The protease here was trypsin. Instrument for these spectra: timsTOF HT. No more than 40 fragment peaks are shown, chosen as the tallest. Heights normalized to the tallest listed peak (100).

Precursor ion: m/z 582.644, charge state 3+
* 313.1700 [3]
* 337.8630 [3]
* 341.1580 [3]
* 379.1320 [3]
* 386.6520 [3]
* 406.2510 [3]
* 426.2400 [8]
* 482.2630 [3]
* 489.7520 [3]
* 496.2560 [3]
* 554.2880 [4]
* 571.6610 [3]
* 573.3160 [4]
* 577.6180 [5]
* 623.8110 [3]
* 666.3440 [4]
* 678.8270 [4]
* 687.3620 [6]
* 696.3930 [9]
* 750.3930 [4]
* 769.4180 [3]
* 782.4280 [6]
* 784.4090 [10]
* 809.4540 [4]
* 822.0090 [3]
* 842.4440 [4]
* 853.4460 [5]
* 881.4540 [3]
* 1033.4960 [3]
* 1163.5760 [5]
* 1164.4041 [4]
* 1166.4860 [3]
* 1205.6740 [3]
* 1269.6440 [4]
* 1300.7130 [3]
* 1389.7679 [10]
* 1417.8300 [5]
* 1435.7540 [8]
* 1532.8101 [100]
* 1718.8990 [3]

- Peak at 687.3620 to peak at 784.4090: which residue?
  Taking the difference yields 97.0470, in agreement with proline (P), residue mass 97.0528.

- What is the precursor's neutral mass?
  1744.910 Da = 3 × (m/z − 1.00728).

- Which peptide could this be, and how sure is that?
  NVPGPRFPPPNFPGPR [99%]

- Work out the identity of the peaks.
  y4+ (426.2400); y5+ (573.3160); y6+ (687.3620); y7+ (784.4090); y8+ (881.4540); y9++ (489.7520); y13+ (1435.7540); y14+ (1532.8101); b7-H2O+ (750.3930)

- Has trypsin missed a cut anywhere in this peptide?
  Cleavage did not occur after R6; the total is 1.

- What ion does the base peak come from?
  m/z 1532.8101 represents y14+, namely the last 14 residues (PGPRFPPPNFPGPR), charge 1+.

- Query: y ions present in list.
  y4, y5, y6, y7, y8, y9, y13 and y14.